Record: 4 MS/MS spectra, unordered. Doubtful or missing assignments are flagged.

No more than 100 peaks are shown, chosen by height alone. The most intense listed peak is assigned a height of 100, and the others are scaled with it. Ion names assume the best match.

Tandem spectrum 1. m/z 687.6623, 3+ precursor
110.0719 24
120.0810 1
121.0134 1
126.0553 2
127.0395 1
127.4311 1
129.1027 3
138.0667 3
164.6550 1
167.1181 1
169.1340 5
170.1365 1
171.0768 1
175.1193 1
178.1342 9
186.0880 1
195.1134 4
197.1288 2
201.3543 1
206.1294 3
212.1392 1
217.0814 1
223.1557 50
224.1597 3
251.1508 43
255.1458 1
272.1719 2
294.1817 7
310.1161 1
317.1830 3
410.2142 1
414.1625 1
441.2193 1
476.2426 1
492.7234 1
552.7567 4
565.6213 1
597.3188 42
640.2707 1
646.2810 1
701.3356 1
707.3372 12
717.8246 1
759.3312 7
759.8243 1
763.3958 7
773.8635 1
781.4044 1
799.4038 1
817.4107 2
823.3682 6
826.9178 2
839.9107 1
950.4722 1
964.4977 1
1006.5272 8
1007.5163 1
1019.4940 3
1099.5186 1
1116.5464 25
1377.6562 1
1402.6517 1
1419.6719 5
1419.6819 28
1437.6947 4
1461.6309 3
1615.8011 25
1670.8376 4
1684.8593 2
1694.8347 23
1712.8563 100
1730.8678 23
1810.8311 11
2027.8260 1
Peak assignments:
1712.8563,y16-H3PO4
223.1557,a2
251.1508,b2
597.3188,y5
1419.6819,y13-H3PO4
1615.8011,y15-H3PO4
110.0719,immonium H
1810.8311,y16
1006.5272,y9-H3PO4
759.3312,y13++
294.1817,internal PPV
763.3958,y7-H2O
169.1340,internal PV-CO
195.1134,internal PP
552.7567,y9++
224.1597,a2 M+1
272.1719,y2
197.1288,internal PV
781.4044,y7
175.1193,y1
414.1625,internal PSND
167.1181,internal PP-CO
255.1458,y2-NH3
170.1365,internal PV-CO M+1
Proposed sequence: HLPPVPSNDS[Phospho]RPSPPMPR
Assignment confidence: low
Competing matches: HLPPVPSNDSRPS[Phospho]PPMPR, very low
Same sequence; the site is what is uncertain.

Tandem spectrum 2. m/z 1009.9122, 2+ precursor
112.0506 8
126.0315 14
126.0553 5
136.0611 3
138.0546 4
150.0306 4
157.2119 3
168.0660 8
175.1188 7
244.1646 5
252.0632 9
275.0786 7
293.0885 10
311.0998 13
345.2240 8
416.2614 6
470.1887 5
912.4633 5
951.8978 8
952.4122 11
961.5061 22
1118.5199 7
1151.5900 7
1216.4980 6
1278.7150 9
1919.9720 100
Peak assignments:
345.2240,y3
175.1188,y1
1118.5199,y11-H3PO4
416.2614,y4
1216.4980,y11
470.1887,b4-H2O
Proposed sequence: QTEEWETQS[Phospho]EAGM[Oxidation]AAVR
Assignment confidence: moderate
Competing matches: QTEEWET[Phospho]QSEAGM[Oxidation]AAVR, very low
Same sequence; the site is what is uncertain.
Protein match: Rootletin-like coiled-coil domain-containing protein (A0A913X998); Protein's organism: Exaiptasia diaphana

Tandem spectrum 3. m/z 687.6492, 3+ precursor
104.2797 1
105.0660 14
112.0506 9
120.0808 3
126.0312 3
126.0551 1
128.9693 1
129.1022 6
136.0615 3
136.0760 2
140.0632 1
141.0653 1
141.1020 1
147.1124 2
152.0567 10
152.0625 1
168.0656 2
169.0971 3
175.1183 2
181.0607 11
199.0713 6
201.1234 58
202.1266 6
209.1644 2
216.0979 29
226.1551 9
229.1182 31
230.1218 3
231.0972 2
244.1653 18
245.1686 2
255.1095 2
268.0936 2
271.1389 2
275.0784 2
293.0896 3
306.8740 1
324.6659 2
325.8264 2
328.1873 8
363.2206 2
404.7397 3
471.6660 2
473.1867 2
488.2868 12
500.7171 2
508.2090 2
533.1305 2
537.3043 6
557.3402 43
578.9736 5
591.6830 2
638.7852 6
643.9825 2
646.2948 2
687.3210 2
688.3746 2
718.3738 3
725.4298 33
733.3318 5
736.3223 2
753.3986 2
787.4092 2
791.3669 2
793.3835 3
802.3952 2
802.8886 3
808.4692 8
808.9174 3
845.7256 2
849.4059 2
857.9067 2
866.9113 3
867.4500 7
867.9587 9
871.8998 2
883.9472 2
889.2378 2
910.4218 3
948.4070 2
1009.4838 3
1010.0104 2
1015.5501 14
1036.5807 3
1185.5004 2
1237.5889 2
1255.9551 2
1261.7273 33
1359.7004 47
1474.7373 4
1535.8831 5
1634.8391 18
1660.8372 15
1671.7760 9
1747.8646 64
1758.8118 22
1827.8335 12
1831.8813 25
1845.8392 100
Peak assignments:
1845.8392,y16
1747.8646,y16-H3PO4
216.0979,b2
1758.8118,y15
244.1653,y2
1660.8372,y15-H3PO4
1015.5501,y9
488.2868,y4
1827.8335,y16-H2O
1671.7760,y14
226.1551,y2-H2O
129.1022,y1-H2O
199.0713,b2-NH3
733.3318,b7-NH3
718.3738,y6
120.0808,immonium F
787.4092,y14-H3PO4++
948.4070,b9-H3PO4
245.1686,y2 M+1
147.1124,y1
Proposed sequence: SQSSGFRES[Phospho]PSLTEPFPK
Assignment confidence: high
Backbone bonds with an ion: 8 of 17

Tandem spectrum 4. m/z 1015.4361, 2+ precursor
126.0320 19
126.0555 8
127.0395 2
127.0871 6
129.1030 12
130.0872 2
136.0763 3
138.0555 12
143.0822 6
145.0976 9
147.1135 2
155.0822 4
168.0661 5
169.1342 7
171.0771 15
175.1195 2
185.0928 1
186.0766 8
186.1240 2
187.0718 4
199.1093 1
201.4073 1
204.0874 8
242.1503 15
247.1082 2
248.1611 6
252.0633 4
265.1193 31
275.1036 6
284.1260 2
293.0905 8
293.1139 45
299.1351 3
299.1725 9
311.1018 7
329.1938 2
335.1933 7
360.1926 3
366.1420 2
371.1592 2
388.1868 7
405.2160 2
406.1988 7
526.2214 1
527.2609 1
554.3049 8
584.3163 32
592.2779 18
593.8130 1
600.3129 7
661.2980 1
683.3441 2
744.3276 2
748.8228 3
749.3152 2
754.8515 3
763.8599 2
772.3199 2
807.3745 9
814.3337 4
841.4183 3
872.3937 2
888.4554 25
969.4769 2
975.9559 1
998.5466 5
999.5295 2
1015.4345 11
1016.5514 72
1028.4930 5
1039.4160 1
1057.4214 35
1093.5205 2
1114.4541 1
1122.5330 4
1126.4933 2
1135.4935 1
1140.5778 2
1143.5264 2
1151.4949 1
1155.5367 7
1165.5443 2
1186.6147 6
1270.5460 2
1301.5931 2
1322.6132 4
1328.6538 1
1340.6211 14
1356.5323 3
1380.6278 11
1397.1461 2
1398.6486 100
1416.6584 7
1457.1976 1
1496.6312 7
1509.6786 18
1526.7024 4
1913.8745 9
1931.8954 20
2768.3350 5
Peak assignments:
1398.6486,y13-H3PO4
293.1139,b2
265.1193,a2
592.2779,y5
1340.6211,b12-H3PO4
129.1030,y1-H2O
335.1933,y3
1496.6312,y13
388.1868,b3-H2O
406.1988,b3
275.1036,b2-H2O
248.1611,y2
1028.4930,y9-H3PO4
1526.7024,y14-H3PO4
136.0763,immonium Y
748.8228,y13++
1301.5931,y12-H3PO4
1143.5264,y10-H3PO4
763.8599,y14-H3PO4++
872.3937,y8-H3PO4
405.2160,internal YIQ
371.1592,internal PSAD
130.0872,y1-NH3
147.1135,y1
661.2980,y6-H3PO4
527.2609,internal PSADR
Proposed sequence: EYIQPSADRPNS[Phospho]PC[Carbamidomethyl]STK
Assignment confidence: very high
Backbone bonds with an ion: 7 of 16; Protein match: Retinoblastoma-like protein 1 (A0A913WS50); Protein's organism: Exaiptasia diaphana

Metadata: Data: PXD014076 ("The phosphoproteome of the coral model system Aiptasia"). Organism: Exaiptasia diaphana. Phosphoproteomics of the sea anemone Aiptasia comparing aposymbiotic (symbiont-free) and symbiotic anemones. The peptides result from digestion with trypsin. Processing: isotope clusters collapsed and converted to charge 1; other peaks left as measured.